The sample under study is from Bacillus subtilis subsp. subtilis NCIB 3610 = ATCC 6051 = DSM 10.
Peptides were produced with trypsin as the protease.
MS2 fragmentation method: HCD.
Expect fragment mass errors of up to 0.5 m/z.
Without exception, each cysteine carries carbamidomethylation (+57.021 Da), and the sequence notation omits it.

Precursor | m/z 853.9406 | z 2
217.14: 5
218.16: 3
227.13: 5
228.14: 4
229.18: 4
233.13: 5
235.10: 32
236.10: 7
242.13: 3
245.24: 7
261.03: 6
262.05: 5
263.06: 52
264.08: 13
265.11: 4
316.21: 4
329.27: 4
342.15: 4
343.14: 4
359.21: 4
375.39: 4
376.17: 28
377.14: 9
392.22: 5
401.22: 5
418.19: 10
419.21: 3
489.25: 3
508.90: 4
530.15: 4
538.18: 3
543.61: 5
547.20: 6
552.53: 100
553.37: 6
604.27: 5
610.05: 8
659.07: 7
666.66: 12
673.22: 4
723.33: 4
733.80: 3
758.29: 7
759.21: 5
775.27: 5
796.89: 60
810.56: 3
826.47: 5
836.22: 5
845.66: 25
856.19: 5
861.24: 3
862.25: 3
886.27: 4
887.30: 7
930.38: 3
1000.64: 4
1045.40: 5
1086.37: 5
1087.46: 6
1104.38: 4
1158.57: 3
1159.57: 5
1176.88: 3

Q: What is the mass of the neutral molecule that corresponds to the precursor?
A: 1705.867 Da, calculated as (m/z − 1.00728) × 2.

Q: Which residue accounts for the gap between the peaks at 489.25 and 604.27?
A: Measured gap 115.02 versus residue mass 115.03: a match to aspartate (D).

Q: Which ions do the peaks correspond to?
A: 418.19 y3; 547.20 y4; 775.27 y6; 552.53 y9^2+; 610.05 y10^2+; 666.66 y11^2+; 796.89 y13^2+; 263.06 b2; 376.17 b3; 489.25 b4; 604.27 b5; 401.22 y3-NH3; 530.15 y4-NH3; 673.22 b6-H2O; 235.10 a2; 377.14 b3 M+1; 419.21 y3 M+1

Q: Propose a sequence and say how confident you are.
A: DFIIDSLQVEESRR (confident, 99%)

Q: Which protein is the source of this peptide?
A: Indole-3-glycerol phosphate synthase (trpC, A3F3E8), residues 108 to 121.

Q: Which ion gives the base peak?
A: Identity of m/z 552.53: y9^2+ - the last 9 residues (SLQVEESRR), charge 2+.

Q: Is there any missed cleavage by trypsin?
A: Number missed: 1, directly after R13.